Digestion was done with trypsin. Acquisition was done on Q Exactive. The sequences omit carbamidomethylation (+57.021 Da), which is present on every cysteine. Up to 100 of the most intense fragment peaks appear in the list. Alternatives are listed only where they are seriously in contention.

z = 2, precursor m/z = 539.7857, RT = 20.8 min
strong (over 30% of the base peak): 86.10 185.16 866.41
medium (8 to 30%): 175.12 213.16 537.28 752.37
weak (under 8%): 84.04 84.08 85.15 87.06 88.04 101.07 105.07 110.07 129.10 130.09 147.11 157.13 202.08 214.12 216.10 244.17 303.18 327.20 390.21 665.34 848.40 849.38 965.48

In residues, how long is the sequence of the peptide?
9 residues in total.

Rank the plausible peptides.
LVNSQFSQR [near certain, 99%]

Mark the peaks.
{"84.04": "immonium Q-NH3", "86.10": "immonium L/I", "87.06": "immonium N", "101.07": "immonium Q", "175.12": "y1", "185.16": "a2", "202.08": "int. NS", "213.16": "b2", "214.12": "int. VN", "216.10": "int. SQ", "303.18": "y2", "327.20": "b3", "390.21": "y3", "537.28": "y4", "665.34": "y5", "752.37": "y6", "848.40": "y7-H2O", "849.38": "y7-NH3", "866.41": "y7", "965.48": "y8"}

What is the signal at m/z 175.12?
The peak at m/z 175.12 is y1: the last residue (R), charge 1+.

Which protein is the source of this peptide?
Metalloprotease LoiP (loiP, P25894), residues 179 to 187.